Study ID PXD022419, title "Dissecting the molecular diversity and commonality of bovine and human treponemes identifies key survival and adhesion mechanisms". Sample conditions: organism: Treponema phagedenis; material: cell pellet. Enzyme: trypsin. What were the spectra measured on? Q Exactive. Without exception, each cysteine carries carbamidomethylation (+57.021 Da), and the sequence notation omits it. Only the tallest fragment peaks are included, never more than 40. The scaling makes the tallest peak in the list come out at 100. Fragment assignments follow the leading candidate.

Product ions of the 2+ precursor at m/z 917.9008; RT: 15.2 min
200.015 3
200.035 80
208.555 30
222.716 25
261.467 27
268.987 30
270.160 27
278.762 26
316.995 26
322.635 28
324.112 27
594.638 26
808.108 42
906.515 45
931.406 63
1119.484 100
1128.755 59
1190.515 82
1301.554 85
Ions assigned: 931.406 y(8); 1119.484 y(10); 1190.515 y(11); 1301.554 y(12)-NH3
Candidate: SNDTVQATSSCSQQGHK
Est. probability: 0.60
Runners-up: something else 0.40
Neutral mass: 1833.787 Da